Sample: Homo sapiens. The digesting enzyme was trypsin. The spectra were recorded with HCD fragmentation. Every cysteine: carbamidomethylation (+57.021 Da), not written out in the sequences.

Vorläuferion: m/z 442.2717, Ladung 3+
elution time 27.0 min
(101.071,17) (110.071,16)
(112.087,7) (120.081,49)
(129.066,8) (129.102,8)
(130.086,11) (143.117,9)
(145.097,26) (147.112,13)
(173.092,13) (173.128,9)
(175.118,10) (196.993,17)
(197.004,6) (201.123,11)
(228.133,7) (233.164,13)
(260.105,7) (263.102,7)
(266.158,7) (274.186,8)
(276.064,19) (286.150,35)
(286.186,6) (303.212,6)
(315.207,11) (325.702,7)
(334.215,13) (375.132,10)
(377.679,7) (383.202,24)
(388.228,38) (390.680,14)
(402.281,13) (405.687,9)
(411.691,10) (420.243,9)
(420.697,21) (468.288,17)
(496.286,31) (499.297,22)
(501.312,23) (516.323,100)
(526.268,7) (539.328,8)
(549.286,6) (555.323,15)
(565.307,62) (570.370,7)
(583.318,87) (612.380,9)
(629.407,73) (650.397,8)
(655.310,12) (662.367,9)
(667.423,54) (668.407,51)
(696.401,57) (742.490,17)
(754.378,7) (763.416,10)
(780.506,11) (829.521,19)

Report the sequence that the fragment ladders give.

The precursor m/z of 442.2717 at charge 3+ translates to a neutral mass of 1323.793 Da.

Stepping through the y ions from the C-terminus, beginning from water plus a proton (19.018):
y1 147.112: +128.094 = K
y2 303.212: +156.100 = R
y3 402.281: +99.069 = V
y4 516.323: +114.042 = N
y5 629.407: +113.084 = L/I
y6 742.490: +113.083 = L/I
y7 829.521: +87.031 = S
MH+ exceeds the last y ion by 495.28, corresponding to a gap that this step does not resolve

The b-ion series, read from the N-terminus, with a start of 1.007 (one proton):
b2 286.150: +285.143 = maybe E + R, or V + W; order not shown
b3 383.202: +97.052 = P
b4 496.286: +113.084 = L/I
b5 583.318: +87.032 = S
b6 696.401: +113.083 = L/I

What the steps support is <gap 285.143>PLSLLNVRK; they leave the rest open. L stands for leucine or isoleucine, which have the same mass.

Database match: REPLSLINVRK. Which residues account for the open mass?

RE accounts for the 285.143 gap (calc. 285.144).
The whole peptide comes to 1323.799 Da, against 1323.793 measured.

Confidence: 0.99
Assignments: 147.112 -> y1; 303.212 -> y2; 402.281 -> y3; 516.323 -> y4; 629.407 -> y5; 315.207 -> y5++; 742.490 -> y6; 829.521 -> y7; 286.150 -> b2; 383.202 -> b3; 496.286 -> b4; 583.318 -> b5; 696.401 -> b6; 129.102 -> y1-H2O; 130.086 -> y1-NH3; 286.186 -> y2-NH3; 499.297 -> y4-NH3; 612.380 -> y5-NH3; 565.307 -> b5-H2O; 468.288 -> a4; 555.323 -> a5; 668.407 -> a6; 173.128 -> int. LS-CO; 201.123 -> int. LS; 228.133 -> int. IN; 112.087 -> immonium R-NH3